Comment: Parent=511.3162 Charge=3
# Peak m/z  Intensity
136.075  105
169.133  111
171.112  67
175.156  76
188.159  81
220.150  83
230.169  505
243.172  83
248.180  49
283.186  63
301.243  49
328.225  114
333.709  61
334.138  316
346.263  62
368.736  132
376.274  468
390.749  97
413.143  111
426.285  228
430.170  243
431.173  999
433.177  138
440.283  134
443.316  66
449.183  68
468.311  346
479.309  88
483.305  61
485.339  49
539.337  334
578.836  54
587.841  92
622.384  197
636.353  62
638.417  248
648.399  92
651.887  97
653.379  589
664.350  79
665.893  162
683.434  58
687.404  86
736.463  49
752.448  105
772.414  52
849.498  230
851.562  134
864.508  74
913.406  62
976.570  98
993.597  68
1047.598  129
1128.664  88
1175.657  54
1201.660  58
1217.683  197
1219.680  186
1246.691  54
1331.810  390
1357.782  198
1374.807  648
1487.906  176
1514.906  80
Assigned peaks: [(376.27, "y1"), (539.34, "y2"), (653.38, "y3"), (752.45, "y4"), (849.50, "y5"), (1047.60, "y7"), (485.34, "b2"), (243.17, "b2^2"), (683.43, "b4"), (390.75, "b5^2"), (440.28, "b6^2"), (993.60, "b7"), (578.84, "b8^2"), (636.35, "y3-NH3"), (468.31, "b2-NH3"), (283.19, "b3-NH3^2"), (333.71, "b4-NH3^2"), (976.57, "b7-NH3"), (301.24, "a1"), (136.08, "Imm-Y"), (230.17, "cleaved tag")]
ID: (tmt)-VRPTPVNYK(tmt)
Confidence in the match: 99%
Calculated mass: 1530.9288 Da | Error: -1.3 ppm | Explained intensity: 36% | Backbone bonds with an ion: 6 of 8 | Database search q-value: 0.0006 | Precursor neutral mass: 1530.927 Da | Order not shown by the fragments: V1-R2, P3-T4

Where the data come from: Sample organism: Mus musculus. Sample details: strain: C57BL/6J; genotype: wild type. The digesting enzyme was trypsin. The data come from Orbitrap Fusion Lumos.